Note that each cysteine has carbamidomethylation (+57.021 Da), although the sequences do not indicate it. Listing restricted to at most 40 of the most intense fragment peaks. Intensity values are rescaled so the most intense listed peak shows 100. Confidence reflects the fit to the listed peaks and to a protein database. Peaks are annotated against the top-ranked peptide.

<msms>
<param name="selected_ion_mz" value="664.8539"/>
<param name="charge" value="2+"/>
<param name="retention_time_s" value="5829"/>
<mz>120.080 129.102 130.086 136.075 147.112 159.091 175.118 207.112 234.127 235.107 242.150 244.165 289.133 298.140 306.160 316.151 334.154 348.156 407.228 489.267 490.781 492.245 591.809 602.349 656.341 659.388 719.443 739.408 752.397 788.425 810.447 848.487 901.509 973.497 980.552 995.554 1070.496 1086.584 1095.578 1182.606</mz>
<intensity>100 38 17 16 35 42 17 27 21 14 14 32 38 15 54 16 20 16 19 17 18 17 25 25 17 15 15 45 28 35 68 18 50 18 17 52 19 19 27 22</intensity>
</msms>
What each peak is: 147.112 is y1, 244.165 is y2, 407.228 is y3, 719.443 is y6, 848.487 is y7, 995.554 is y8, 334.154 is b2, 1182.606 is b9, 129.102 is y1-H2O, 130.086 is y1-NH3, 306.160 is a2, 656.341 is prec-NH3(2+), 348.156 is int. FEA, 120.080 is Imm-F, 136.075 is Imm-Y, 159.091 is Imm-W
Likeliest peptide: WFFEALKYPK
Reliability: 99%
Not ruled out: n/a
Chemical formula: C69H93N13O14; Theoretical neutral mass: 1327.6965 Da; Observed mass: 1327.693 Da; Stretches of unproven order: W1-F2, A5-K7

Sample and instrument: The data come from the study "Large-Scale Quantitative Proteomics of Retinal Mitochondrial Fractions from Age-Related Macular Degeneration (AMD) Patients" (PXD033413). The sample comes from Homo sapiens. Sample details: material: retinal pigment epithelium, organelle-enriched fraction; clinical group: no AMD (Minnesota Grading System stage 1). Protein cleavage by trypsin. For these measurements the instrument was Orbitrap Fusion Lumos.